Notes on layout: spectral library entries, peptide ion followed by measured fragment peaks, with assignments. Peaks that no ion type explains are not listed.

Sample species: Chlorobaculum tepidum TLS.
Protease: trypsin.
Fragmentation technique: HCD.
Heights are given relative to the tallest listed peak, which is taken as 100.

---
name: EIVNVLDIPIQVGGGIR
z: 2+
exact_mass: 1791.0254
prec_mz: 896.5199
mass: [1237.725, 1009.614, 1124.641, 214.118, 215.139, 243.134, 456.245, 1450.836, 1336.797, 555.314, 313.187, 442.230, 459.267, 342.202, 879.501, 186.123, 537.304, 339.202, 324.192, 558.335, 439.218, 686.396, 327.202, 1549.899, 438.234, 225.123, 438.270, 538.286, 527.319, 783.426, 328.186, 426.271, 799.475, 229.118, 1433.801, 201.123, 213.160, 288.202]
ab: [100, 76, 72, 46, 38, 32, 25, 22, 19, 19, 18, 16, 15, 14, 14, 14, 14, 11, 10, 8, 8, 8, 8, 7, 7, 7, 5, 5, 5, 5, 5, 5, 5, 4, 4, 4, 3, 3]
ion: ["y12", "y10", "y11", "int VN", "a2", "b2", "b4", "y14", "y13", "b5", "int VNV", "int NVLD", "y5", "b3", "y9-NH3", "int VN-CO", "b5-H2O", "int PIQ", "b3-H2O", "y6", "b4-NH3", "y7", "int IVN", "y15", "b4-H2O", "b2-H2O", "int PIQV", "b5-NH3", "a5", "b7", "int VLD", "int IVNV", "y8", "int LD", "y14-NH3", "int LD-CO", "int IV", "y2"]
Certainty: 0.99

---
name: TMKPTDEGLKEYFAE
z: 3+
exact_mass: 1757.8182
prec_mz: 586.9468
mass: [219.097, 205.100, 973.467, 697.338, 613.283, 233.095, 615.806, 201.087, 674.319, 568.277, 443.178, 860.383, 314.135, 803.360, 945.472, 361.191, 500.198, 955.456, 1101.563, 440.182, 421.207, 688.336, 786.367, 770.872, 442.230]
ab: [100, 67, 47, 24, 23, 22, 21, 21, 20, 19, 18, 15, 14, 14, 13, 12, 12, 12, 11, 10, 9, 9, 9, 9, 8]
ion: ["y2", "a2", "b9", "b12++", "int PTDEGL", "b2", "b11++", "y2-H2O", "b6", "int KEYF", "int PTDE", "b8", "int PTD", "b7", "a9", "b3", "int PTDEG", "b9-H2O", "b10", "int EYF", "int KEY", "b12-H2O++", "y6", "b13++", "int KPTD"]
Certainty: 0.99

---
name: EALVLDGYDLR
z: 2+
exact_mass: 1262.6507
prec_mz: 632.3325
mass: [851.425, 623.315, 288.203, 738.342, 201.087, 950.494, 314.171, 185.165, 296.161, 183.076, 1063.578, 213.160, 395.229, 413.239, 185.128, 385.245, 721.312, 403.229, 833.412, 201.123, 336.120, 229.118, 284.196, 271.176, 451.145]
ab: [100, 53, 52, 49, 48, 46, 31, 18, 13, 11, 10, 9, 6, 6, 4, 4, 4, 3, 3, 2, 2, 2, 2, 2, 2]
ion: ["y7", "y5", "y2", "y6", "b2", "y8", "b3", "int LV-CO", "b3-H2O", "b2-H2O", "y9", "int LV", "b4-H2O", "b4", "int AL", "a4", "y6-NH3", "y3", "y7-H2O", "int LD-CO", "int DGY", "int LD", "int ALV", "y2-NH3", "int DGYD"]
Certainty: 0.99

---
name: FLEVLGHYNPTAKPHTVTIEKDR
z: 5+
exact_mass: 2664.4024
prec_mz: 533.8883
mass: [233.165, 761.415, 201.123, 1195.641, 547.284, 598.325, 261.160, 235.119, 961.531, 338.182, 796.941, 726.387, 860.483, 195.088, 660.368, 183.113, 215.139, 243.134, 418.241, 935.493, 853.963, 589.319, 689.027, 390.203, 472.194, 697.891, 229.118, 540.792, 308.172, 200.140, 549.799, 688.694, 632.354, 669.685, 759.406, 399.220, 358.152, 531.629, 381.212, 398.240]
ab: [100, 57, 38, 35, 32, 29, 28, 24, 24, 22, 22, 20, 19, 19, 19, 18, 17, 16, 16, 15, 15, 14, 12, 12, 12, 10, 10, 9, 9, 9, 8, 8, 8, 7, 7, 7, 7, 6, 6, 6]
ion: ["a2", "y6", "int TV", "y10", "y4", "y10++", "b2", "int PH", "y8", "int HTV", "y14++", "y19+++", "y7", "int GH", "y5", "int TV-H2O", "int TI", "int LE", "y3", "y16++", "y15++", "y10-H2O++", "y18+++ isotope", "b3", "int GHYN", "y12++", "int EV", "y9-H2O++", "int LGH", "int AK", "y9++", "y18+++", "int PTAKPH", "y17+++", "y20+++", "y10+++", "int GHY", "y14+++", "y6++", "int PTAK"]
Certainty: 0.99